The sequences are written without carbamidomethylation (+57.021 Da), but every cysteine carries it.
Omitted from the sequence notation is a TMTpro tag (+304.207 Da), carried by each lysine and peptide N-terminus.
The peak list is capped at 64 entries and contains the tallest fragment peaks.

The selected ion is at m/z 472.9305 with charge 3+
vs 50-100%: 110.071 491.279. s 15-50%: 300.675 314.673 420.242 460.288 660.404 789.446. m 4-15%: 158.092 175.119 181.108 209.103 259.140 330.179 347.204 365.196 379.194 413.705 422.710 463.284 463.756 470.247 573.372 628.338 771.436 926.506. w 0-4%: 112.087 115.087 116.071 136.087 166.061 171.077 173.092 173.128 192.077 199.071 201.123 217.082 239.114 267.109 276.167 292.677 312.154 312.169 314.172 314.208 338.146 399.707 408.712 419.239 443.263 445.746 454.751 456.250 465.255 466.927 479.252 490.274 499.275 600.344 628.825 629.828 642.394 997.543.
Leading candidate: DAHQ[Deamidated]SLLATR (near certain, 99%)
Mods: deamidation on Q4 | Chemical formula: C54[13C]7H102N16[15N]2O20 | Monoisotopic mass: 1415.7693 Da | Bonds covered: 9 of 9 | Observed mass: 1415.770 Da | Stretches of unproven order: none
Fragment annotation: H immonium 110.071, b2 491.279, y6 660.404, y7 789.446, b1 420.242, b3^2 314.673, y4 460.288, y1 175.119, b4^2 379.194, b5^2 422.710, b5-18^2 413.705, y5 573.372, y3 347.204, internal-AH 209.103, a2 463.284, y7-18 771.436, b3 628.338, y8^2 463.756, y2-17 259.140, y3-17 330.179, y1-17 158.092, y8 926.506, b6-18^2 470.247, internal-AH-28 181.108, internal-HQ[Deamidated] 267.109, y9-18^2 490.274, y2 276.167, internal-SL 201.123, internal-SLL 314.208, y9^2 499.275, a3 600.344, internal-AHQ[Deamidated] 338.146, b6^2 479.252, parent-18^3 466.927, y9 997.543, y6-18 642.394, y8-18^2 454.751, y4-17 443.263, internal-AT 173.092, internal-SL-28 173.128, internal-HQ[Deamidated]-28 239.114, R-17 immonium 112.087, internal-Q[Deamidated]S-18 199.071, internal-Q[Deamidated]S 217.082

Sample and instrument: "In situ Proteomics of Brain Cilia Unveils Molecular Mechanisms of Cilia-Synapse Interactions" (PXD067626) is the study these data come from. The sample derives from Mus musculus. Recorded for this sample: extract: streptavidin-enriched biotinylated proteins; fraction: fraction 5. The enzyme used for digestion was trypsin. The fragments were produced by HCD.